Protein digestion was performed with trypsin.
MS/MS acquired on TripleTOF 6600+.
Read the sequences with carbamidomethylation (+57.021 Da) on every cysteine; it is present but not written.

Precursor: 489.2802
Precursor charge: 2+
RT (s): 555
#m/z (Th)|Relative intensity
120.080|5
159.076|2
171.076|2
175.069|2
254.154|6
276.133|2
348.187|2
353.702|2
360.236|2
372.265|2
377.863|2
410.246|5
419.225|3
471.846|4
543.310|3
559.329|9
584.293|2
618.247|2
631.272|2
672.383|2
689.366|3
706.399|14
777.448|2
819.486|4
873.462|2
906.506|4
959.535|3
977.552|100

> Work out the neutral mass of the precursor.
Take the m/z, subtract 1.00728, multiply what remains by 2, and you get 976.546 Da.

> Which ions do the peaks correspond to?
  120.080 immonium F
  159.076 b2
  254.154 b3-H2O
  353.702 y6++
  360.236 y3
  410.246 y7++
  419.225 b4
  559.329 y5
  689.366 y6-NH3
  706.399 y6
  819.486 y7
  906.506 y8
  977.552 parent

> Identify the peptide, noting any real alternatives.
ASLFAQGKR, high, 99%

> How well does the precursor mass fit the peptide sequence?
The calculated value is m/z 489.2800, and the resulting error is +0.4 ppm.

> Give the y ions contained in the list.
y3, y5, y6, y7 and y8.